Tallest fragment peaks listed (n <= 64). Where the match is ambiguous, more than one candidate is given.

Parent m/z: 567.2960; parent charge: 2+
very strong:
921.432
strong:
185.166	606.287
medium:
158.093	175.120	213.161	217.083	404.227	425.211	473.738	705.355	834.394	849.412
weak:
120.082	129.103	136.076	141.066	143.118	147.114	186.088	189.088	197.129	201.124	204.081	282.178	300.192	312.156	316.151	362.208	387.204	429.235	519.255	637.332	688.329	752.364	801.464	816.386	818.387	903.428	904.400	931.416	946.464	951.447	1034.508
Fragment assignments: 158.093 [y1-17] | 175.120 [y1] | 185.166 [a2] | 189.088 [int. SE-28] | 201.124 [int. LS] | 213.161 [b2] | 217.083 [int. SE] | 300.192 [b3] | 316.151 [int. SEV] | 387.204 [y3-17] | 404.227 [y3] | 429.235 [b4] | 519.255 [y4] | 606.287 [y5] | 688.329 [y6-17] | 705.355 [y6] | 816.386 [y7-18] | 834.394 [y7] | 903.428 [y8-18] | 904.400 [y8-17] | 921.432 [y8] | 1034.508 [y9]
Peptide: VLSEVSDQTR
Estimated confidence: 99%
PTMs: none
Intensity explained: 72%
Backbone bonds with an ion: 8 of 9
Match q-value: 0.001
Observed mass: 1132.577 Da
Specificity: one end was not made by the enzyme
Order not fixed by the main ion series: Q8-T9

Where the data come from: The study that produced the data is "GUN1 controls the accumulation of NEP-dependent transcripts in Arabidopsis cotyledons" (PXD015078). Species sampled: Arabidopsis thaliana. Recorded for this sample: strain: Col-0; genotype: wild type; material: seedlings (cotyledons); treatment: none (no lincomycin); time: 6 days after sowing; extract: soluble protein fraction. The peptides come from proteins digested with trypsin. Data were collected on Q Exactive.